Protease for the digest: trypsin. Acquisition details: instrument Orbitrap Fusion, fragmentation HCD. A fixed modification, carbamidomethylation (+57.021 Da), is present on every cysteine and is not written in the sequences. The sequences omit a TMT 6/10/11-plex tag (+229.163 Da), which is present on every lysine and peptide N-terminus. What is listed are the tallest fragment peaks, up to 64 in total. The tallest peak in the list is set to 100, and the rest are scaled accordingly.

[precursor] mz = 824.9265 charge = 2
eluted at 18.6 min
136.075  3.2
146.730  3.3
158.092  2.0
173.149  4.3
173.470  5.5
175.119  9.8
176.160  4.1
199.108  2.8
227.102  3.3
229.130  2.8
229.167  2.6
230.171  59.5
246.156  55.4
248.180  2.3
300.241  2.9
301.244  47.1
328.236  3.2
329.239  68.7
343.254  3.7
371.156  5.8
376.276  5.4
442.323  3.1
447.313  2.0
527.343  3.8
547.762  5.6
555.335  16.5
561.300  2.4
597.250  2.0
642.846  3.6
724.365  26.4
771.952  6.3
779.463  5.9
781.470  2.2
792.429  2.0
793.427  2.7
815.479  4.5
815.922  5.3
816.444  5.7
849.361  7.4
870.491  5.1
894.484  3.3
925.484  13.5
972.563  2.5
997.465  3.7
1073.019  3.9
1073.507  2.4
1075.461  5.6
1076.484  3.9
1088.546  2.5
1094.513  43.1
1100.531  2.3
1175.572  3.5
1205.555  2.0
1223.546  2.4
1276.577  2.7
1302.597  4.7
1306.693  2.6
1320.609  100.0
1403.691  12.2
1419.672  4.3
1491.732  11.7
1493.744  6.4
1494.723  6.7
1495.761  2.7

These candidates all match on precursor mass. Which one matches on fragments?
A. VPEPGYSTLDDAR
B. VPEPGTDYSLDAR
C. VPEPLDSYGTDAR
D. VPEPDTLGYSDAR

B, sequence VPEPGTDYSLDAR.

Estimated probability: 99%
Annotated peaks: 136.075 = imm(Y); 158.092 = y1-NH3; 175.119 = y1; 199.108 = int PE-CO; 227.102 = int PE; 229.130 = y2-NH3; 230.171 = cleaved tag; 246.156 = y2; 301.244 = a1; 329.239 = b1; 371.156 = int PGTD; 527.343 = a3; 547.762 = y10++; 555.335 = b3; 561.300 = y5; 597.250 = int PEPGTD; 724.365 = y6; 815.922 = p-H2O++; 925.484 = b7; 997.465 = y9; 1088.546 = b8; 1094.513 = y10; 1175.572 = b9; 1205.555 = y11-H2O; 1223.546 = y11; 1302.597 = y12-H2O; 1320.609 = y12; 1403.691 = b11